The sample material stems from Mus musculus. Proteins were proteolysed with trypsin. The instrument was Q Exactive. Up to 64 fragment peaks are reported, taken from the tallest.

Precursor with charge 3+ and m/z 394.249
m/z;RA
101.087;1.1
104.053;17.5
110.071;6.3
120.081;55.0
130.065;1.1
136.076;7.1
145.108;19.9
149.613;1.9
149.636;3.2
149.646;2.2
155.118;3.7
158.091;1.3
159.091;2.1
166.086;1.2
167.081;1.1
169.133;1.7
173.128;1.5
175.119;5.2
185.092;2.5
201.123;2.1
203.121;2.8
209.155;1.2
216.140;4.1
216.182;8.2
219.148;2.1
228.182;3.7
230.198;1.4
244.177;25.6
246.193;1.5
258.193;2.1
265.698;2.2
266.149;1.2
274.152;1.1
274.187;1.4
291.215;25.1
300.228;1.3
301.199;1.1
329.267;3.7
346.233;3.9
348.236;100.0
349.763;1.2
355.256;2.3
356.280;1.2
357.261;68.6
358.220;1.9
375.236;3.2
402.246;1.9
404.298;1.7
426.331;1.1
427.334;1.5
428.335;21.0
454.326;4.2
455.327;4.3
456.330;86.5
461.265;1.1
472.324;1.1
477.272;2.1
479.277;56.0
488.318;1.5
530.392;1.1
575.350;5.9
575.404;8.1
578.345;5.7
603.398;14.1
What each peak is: y1 at 291.22, y2 at 348.24, y3 at 479.28, y4 at 578.35, b1 at 244.18, b2 at 357.26, b3 at 456.33, b4 at 603.40, y1-NH3 at 274.19, y3-H2O at 461.27, a1 at 216.18, a2 at 329.27, a3 at 428.34, a4 at 575.40, imm. M at 104.05, imm. F at 120.08, intact tag at 145.11
Leading candidate: (itraq4)-VLVFVMGK(itraq4)
How sure: firm
Formula: C51[13C]6H97N11[15N]2O11S | Matched intensity: 82% | Bond coverage: 7 of 7 | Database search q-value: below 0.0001 | Species: Mus musculus | Stretches of unproven order: none